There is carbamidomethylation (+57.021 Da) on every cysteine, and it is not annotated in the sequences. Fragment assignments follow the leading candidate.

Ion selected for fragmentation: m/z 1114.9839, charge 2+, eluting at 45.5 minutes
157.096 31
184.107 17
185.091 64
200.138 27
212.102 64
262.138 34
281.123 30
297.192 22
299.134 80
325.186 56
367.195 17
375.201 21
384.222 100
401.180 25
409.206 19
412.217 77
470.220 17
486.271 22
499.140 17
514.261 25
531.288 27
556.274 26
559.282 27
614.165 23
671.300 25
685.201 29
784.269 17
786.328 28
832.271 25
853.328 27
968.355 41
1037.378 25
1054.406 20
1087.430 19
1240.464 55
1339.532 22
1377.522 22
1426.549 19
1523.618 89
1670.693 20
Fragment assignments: 384.22 a4, 1523.62 y13, 299.13 b3, 412.22 b4, 212.10 internal PN, 185.09 b2, 325.19 internal PNI, 1240.46 y10, 262.14 y2, 157.10 a2, 281.12 b3-18, 786.33 y6, 559.28 b5, 531.29 a5, 556.27 y4, 671.30 y5, 1037.38 y8-17, 1339.53 y11, 375.20 internal NIF, 1054.41 y8, 1670.69 y14, 409.21 y3, 184.11 internal PN-28, 499.14 internal DH(ox)DD, 470.22 internal PSVAD
Proposed peptide: SPNIFFPSVADH(ox)DDDFFDK
Reliability: 75%
Runners-up: nothing close
Measured neutral mass: 2227.953 Da

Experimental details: Material from Flavobacterium johnsoniae UW101 was analysed. The proteins had been digested by trypsin. Instrument of acquisition: Orbitrap Fusion Lumos.